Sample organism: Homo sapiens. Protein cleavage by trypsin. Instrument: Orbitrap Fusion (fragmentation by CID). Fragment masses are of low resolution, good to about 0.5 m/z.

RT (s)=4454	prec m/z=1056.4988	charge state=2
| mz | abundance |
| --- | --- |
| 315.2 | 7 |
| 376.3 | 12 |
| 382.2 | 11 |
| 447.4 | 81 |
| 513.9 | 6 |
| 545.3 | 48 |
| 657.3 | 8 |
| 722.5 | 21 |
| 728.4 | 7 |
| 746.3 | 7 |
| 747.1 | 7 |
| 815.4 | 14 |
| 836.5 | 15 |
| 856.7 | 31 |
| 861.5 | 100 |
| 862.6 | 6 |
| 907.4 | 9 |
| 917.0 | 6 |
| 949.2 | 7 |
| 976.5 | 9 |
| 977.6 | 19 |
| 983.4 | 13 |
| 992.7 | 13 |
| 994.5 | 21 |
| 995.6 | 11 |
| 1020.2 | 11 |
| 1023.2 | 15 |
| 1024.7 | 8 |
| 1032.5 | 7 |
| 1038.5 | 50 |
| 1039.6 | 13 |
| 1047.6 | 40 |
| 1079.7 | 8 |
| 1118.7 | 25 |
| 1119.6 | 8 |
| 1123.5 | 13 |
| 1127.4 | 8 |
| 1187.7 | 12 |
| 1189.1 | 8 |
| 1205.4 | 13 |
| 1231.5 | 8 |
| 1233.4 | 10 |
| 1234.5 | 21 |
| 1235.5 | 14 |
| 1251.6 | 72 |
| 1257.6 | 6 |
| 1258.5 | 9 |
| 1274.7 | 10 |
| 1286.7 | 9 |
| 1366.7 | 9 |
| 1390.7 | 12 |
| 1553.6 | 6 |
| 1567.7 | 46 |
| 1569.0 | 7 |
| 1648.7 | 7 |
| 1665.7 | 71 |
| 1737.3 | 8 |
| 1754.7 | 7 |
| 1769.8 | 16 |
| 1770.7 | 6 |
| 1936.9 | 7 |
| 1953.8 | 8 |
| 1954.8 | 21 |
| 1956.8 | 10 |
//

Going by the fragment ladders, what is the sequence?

Neutral precursor mass: 2110.983 Da, from m/z 1056.4988 at charge 2+.

y series, read from the C-terminus, beginning at water plus a proton (19.018):
y1 376.3: +357.3 = K(+229.16)
y2 447.4: +71.1 = A
y4 722.5: +275.1 = possibly C(+57.02) + D, or F + Q, or M(+15.99) + Q
y5 836.5: +114.0 = N
y6 907.4: +70.9 = A
y7 994.5: +87.1 = S
y8 1123.5: +129.0 = E
y9 1251.6: +128.1 = Q
y10 1366.7: +115.1 = D
y12 1567.7: +201.0 = possibly N + S
y14 1769.8: +202.1 = possibly A + M, or D + S, or T + T
Subtract the last y ion from the whole peptide (MH+): 342.2 = L/I with the terminal +229.16

The b-ion series, read from the N-terminus, with a start of 1.007 (one proton):
b 545.3: +544.3 = possibly E + W, after taking off the terminal +229.16
b 746.3: +201.0 = possibly N + S
b 861.5: +115.2 = D
b 1118.7: +257.2 = possibly A + W, or C(+57.02) + P, or E + Q, or R + T
b 1390.7: +272.0 = a stretch of undetermined residues
b 1665.7: +275.0 = possibly C(+57.02) + D, or F + Q, or M(+15.99) + Q
Between the last b ion and the whole peptide (MH+ - H2O): 428.3 = possibly A + K(+229.16)

Putting the steps together: [+229.1629]-L(202.1 Da)(201.0 Da)DQESAN(275.0 Da)AK[+229.1629]. This is not a full sequence. Each L may be isoleucine.

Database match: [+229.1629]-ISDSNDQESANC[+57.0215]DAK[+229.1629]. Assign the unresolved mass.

202.1: SD, 202.059 by calculation
201.0: SN, 201.075 by calculation
275.0: C[+57.0215]D, 275.058 by calculation
Peptide mass: 2110.984 Da (calculated).

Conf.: 99%
Fragment assignments:
ion	m/z
a1	315.2
y1	376.3
y2	447.4
b3	545.3
y4	722.5
b5-H2O	728.4
b5	746.3
y5	836.5
b6	861.5
b6 isotope	862.6
y6	907.4
y7-H2O	976.5
y7-NH3	977.6
y7	994.5
y7 isotope	995.6
precursor-H2O 2+	1047.6
b8	1118.7
b8 isotope	1119.6
y8	1123.5
b9-H2O	1187.7
y9	1251.6
y10	1366.7
b11	1390.7
y12	1567.7
b13-NH3	1648.7
b13	1665.7
y14	1769.8
y14 isotope	1770.7